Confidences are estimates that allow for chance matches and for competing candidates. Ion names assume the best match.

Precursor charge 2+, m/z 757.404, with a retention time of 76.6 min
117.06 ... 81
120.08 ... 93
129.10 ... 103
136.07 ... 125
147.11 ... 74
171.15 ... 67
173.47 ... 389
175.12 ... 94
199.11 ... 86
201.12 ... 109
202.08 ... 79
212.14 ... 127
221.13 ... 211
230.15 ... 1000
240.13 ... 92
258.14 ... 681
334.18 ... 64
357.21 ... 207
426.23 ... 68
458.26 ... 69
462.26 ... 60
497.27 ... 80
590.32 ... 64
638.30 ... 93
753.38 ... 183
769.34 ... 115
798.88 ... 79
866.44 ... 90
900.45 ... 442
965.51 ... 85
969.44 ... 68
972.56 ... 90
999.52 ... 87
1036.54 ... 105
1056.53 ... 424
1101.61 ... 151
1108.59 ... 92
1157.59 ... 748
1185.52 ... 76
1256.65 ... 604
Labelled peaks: [(175.12, "y1 +R"), (462.26, "y4 +TVS"), (590.32, "y5 +Q"), (753.38, "y6 +Y"), (900.45, "y7 +F"), (999.52, "y8 +V"), (1056.53, "y9 +G"), (1157.59, "y10 +T"), (1256.65, "y11 +V"), (258.14, "b2 +[Carbamidomethyl]-SL"), (357.21, "b3 +V"), (458.26, "b4 +T"), (240.13, "b2-H2O"), (497.27, "b5-H2O"), (117.06, "a1"), (230.15, "a2"), (201.12, "internal-VT"), (120.08, "imm(F)"), (136.07, "imm(Y)")]
Peptide matches:
  [Carbamidomethyl]-SLVTGVFYQTVSR (confidence 0.65)
  none of these (confidence 0.35)
Precursor neutral mass: 1512.793 Da

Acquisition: Organism of origin: Labeo rohita. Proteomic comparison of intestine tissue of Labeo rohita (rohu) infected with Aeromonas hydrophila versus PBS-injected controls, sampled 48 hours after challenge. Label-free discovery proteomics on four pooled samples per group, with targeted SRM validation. Conditions of this sample: material: intestine tissue; treatment: vehicle (PBS injection); time: 48 hours post infection. The proteins were cleaved with trypsin. The instrument in this experiment was Orbitrap Fusion; ions were fragmented by HCD.